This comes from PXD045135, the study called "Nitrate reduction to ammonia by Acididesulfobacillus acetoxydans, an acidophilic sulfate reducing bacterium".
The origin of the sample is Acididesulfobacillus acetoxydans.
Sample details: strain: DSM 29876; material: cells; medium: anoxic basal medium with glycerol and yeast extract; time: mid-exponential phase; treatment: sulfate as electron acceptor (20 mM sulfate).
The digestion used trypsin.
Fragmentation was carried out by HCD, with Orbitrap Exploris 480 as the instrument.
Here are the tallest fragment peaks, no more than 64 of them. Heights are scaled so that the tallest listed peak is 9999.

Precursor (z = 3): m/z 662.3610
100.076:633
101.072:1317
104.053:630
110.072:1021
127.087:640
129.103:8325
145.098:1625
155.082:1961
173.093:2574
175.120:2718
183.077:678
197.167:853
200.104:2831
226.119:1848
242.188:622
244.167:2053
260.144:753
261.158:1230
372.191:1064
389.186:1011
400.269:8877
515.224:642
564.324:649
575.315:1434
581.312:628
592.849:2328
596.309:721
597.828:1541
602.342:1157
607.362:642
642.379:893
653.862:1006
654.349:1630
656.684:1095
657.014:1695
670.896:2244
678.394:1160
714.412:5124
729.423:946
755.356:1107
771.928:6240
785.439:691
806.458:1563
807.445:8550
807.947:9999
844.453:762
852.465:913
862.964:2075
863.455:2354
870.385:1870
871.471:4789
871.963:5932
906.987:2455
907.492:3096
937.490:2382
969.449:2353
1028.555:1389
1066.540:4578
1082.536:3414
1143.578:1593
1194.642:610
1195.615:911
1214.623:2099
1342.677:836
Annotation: 175.120 y1; 400.269 y3; 592.849 y10++; 642.379 y11++; 670.896 y12++; 714.412 y13++; 771.928 y14++; 807.445 y15++; 871.471 y16++; 906.987 y17++; 173.093 b2; 372.191 b4; 862.964 y16-NH3++; 155.082 b2-H2O; 226.119 b3-H2O; 145.098 a2; 656.684 parent-NH3+++; 101.072 imm Q; 657.014 parent-NH3+++ 13C; 807.947 y15++ 13C; 907.492 y17++ 13C
What it could be:
* ATAQADSGVGPLFRVDPKR | confident
PTMs: none
Elemental formula: C86H141N27O27
Theoretical neutral mass: 1984.0490 Da
Error: +6.1 ppm
Share of listed intensity explained: 51%
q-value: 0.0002
Organism: Acididesulfobacillus acetoxydans
Further peaks fit a co-eluting peptide: MKEMQAYIGVR, charge 2, m/z 663.34; its peaks: 260.144 b2; 389.186 b3; 607.362 y5; 678.394 y6; 806.458 y7; 937.490 y8; 1066.540 y9; 1194.642 y10